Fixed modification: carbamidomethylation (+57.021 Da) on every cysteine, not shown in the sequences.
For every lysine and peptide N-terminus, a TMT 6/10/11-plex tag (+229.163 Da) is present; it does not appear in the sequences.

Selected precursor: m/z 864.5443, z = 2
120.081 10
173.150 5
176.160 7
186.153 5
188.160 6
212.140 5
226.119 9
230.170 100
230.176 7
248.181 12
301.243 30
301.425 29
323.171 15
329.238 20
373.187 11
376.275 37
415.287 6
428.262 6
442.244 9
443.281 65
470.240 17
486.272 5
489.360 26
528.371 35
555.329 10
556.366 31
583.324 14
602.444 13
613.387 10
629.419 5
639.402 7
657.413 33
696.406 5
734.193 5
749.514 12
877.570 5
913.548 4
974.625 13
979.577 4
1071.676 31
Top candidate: VNITPPQFILK (prob. 0.99)
Monoisotopic mass: 1727.0751 Da
Precursor mass error: -0.6 ppm
Explained intensity: 82%
Bonds covered: 10 of 10
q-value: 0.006
Protein's organism: Mus musculus
Observed mass: 1727.074 Da
Order not shown by the fragments: none
Ion assignments: immonium F at 120.081, int. PQ at 226.119, tag ion at 230.170, a1 at 301.243, int. PPQ at 323.171, b1 at 329.238, int. PQF at 373.187, y1 at 376.275, a2 at 415.287, b2 at 443.281, int. PPQF at 470.240, int. PQFI at 486.272, y2 at 489.360, a3 at 528.371, b3 at 556.366, int. PPQFI at 583.324, y3 at 602.444, a4 at 629.419, b4-H2O at 639.402, b4 at 657.413, int. PPQFIL at 696.406, y4 at 749.514, y5 at 877.570, y6 at 974.625, b7 at 979.577, y7 at 1071.676

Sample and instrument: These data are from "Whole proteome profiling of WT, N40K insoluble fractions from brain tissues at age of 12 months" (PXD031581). This one is from Mus musculus. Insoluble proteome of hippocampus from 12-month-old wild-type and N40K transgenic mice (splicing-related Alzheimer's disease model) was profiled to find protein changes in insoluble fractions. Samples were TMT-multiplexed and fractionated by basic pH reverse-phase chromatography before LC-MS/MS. Experimental condition: run type: fraction series; material: hippocampus; time: 12 months of age; extract: RIPA-insoluble fraction (8 M urea, 2% SDS); tmt mix: wild type and N40K transgenic; fraction: 36. Proteins were subjected to digestion with trypsin. Instrument: Q Exactive HF (fragmentation by HCD).